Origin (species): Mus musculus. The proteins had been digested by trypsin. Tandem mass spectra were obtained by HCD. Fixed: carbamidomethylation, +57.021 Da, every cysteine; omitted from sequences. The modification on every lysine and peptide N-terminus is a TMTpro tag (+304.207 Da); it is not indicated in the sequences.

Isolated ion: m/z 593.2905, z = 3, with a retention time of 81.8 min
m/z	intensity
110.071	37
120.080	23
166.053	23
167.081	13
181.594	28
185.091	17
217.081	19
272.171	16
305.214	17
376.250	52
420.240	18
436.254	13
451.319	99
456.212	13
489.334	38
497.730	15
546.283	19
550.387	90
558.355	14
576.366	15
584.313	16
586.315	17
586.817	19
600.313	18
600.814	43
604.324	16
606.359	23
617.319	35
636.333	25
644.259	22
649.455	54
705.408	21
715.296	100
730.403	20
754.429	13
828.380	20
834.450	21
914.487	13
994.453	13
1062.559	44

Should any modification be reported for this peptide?
Yes. Reportable: oxidation on M13.

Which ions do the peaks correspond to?
* 166.053 = y1 +M(+15.99)
* 376.250 = b1 +A
* 489.334 = b2 +I
* 576.366 = b3 +S
* 705.408 = b4 +E
* 834.450 = b5 +E
* 1062.559 = b7 +LD
* 600.313 = b8++ +H
* 217.081 = y2-CH4SO
* 558.355 = b3-H2O
* 110.071 = immonium H
* 305.214 = cleaved tag

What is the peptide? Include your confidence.
AISEELDHALNDM(+15.99) (0.99)

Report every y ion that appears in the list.
y1.

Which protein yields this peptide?
Tropomyosin alpha-1 chain (Tpm1, P58771), residues 269 to 281.